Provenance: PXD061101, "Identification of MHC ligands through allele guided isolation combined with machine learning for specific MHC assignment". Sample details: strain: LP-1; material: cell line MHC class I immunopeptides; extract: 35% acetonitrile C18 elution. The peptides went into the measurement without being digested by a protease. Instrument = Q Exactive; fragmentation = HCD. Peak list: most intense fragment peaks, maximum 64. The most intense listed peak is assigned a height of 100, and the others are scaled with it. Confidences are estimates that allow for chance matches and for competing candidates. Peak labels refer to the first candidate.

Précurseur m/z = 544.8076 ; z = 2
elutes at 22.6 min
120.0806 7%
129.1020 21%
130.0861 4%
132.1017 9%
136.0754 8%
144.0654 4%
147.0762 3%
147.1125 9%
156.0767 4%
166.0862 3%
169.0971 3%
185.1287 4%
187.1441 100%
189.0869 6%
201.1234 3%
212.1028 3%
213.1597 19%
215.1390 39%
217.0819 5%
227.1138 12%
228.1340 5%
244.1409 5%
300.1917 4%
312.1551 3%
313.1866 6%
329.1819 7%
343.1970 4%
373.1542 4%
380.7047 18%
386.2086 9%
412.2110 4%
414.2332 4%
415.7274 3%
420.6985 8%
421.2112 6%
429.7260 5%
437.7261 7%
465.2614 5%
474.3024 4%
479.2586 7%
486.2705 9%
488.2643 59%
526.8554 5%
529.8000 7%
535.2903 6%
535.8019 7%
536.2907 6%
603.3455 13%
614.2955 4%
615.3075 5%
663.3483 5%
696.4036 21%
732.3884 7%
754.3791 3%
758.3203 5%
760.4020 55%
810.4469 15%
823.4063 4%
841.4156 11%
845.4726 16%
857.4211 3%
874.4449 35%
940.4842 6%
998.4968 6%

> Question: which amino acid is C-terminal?
Residue: leucine or isoleucine (L/I).

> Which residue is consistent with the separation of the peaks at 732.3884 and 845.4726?
Gap: 113.0842 | Match: leucine or isoleucine (L/I) | Residue mass: 113.0841

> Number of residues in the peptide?
The peptide has 9 residues.

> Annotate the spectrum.
y1 (132.1017) | y2-18 (213.1597) | b2-17 (227.1138) | b2 (244.1409) | y3-18 (300.1917) | b6^2 (386.2086) | y7-18^2 (414.2332) | b7-17^2 (421.2112) | b7^2 (429.7260) | y4 (474.3024) | b8^2 (479.2586) | b4 (486.2705) | p-18^2 (535.8019) | p-17^2 (536.2907) | y5 (603.3455) | b5 (615.3075) | y6 (732.3884) | b6-17 (754.3791) | b7-17 (841.4156) | y7 (845.4726) | b8-17 (940.4842)

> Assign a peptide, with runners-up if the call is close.
#1 SRLEERSVL (confidence 99%)

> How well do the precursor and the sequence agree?
The calculated m/z is 544.8066, so the error is +1.9 ppm.

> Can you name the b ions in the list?
b2, b4, b5, b6, b7 and b8.